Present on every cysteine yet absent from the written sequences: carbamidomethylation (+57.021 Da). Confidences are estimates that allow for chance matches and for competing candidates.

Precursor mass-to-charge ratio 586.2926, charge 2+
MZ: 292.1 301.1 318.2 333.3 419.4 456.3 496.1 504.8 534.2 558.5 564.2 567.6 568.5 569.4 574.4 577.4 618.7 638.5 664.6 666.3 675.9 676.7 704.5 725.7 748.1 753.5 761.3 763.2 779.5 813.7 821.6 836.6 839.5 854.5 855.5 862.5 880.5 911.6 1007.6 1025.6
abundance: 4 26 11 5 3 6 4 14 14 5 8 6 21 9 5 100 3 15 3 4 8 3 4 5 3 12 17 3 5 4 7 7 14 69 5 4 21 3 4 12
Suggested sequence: [+26.0157]-YKTDASFWK
ID confidence: possible
Peak labels:
- 577.4: parent-H2O(2+)
- 854.5: y7
- 301.1: b2-NH3
- 638.5: y5
- 534.2: b4
- 839.5: b7
- 753.5: y6
- 1025.6: b8
- 318.2: b2
- 821.6: b7-H2O
- 836.6: y7-H2O
- 855.5: y7+i
- 333.3: y2
- 1007.6: b8-H2O
- 419.4: b3

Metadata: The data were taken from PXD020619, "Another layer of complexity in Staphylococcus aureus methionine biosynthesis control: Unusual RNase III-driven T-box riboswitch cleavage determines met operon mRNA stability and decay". The origin of the sample is Staphylococcus aureus subsp. aureus str. Newman. Experimental condition: strain: Newman; material: cells; medium: chemically defined medium without methionine; treatment: methionine addition after methionine deprivation; dose: 10 mM methionine. The enzyme used for digestion was trypsin. Fragment m/z values are accurate only to about 0.5.